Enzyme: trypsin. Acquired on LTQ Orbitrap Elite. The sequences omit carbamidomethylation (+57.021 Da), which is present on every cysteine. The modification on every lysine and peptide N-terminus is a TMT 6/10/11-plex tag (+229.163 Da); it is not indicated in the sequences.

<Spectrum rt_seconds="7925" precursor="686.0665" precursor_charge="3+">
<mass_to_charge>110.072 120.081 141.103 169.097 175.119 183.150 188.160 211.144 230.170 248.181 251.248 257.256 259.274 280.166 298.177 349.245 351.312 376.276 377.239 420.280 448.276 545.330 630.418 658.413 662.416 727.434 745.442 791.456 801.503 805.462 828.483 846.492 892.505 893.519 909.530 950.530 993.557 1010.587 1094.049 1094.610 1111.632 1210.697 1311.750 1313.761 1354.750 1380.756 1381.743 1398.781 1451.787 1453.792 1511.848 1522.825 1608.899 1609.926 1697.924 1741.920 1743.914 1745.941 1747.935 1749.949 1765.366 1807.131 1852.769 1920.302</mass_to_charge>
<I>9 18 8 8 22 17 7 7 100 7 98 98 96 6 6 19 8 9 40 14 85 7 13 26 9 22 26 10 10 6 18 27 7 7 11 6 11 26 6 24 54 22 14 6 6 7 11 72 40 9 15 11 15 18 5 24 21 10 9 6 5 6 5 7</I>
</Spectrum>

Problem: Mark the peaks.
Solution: {"immonium F": 120.081, "internal AP-CO": 141.103, "internal AP": 169.097, "y1": 175.119, "internal PI-CO": 183.150, "internal PI": 211.144, "whole tag": 230.170, "internal PIS-H2O": 280.166, "internal PIS": 298.177, "a1": 349.245, "b1": 377.239, "a2": 420.280, "b2": 448.276, "b3": 545.330, "a4": 630.418, "b4": 658.413, "y3-NH3": 662.416, "b5-H2O": 727.434, "b5": 745.442, "y4-NH3": 791.456, "b6-H2O": 828.483, "b6": 846.492, "y5-NH3": 892.505, "y5": 909.530, "y6-NH3": 993.557, "y6": 1010.587, "y7-NH3": 1094.610, "y7": 1111.632, "y8": 1210.697, "y9": 1311.750, "y10-H2O": 1380.756, "y10-NH3": 1381.743, "y10": 1398.781}

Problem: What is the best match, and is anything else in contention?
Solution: FAPISTVTTTEFKR
Probability: 99%
Runners-up: nothing close

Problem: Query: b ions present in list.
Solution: b1, b2, b3, b4, b5 and b6.

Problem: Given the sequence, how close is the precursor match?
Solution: The calculated m/z is 686.0663, so the error is +0.3 ppm.

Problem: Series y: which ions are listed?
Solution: y1, y5, y6, y7, y8, y9 and y10.

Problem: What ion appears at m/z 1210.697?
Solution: Identity of m/z 1210.697: y8 - the last 8 residues (VTTTEFKR), charge 1+.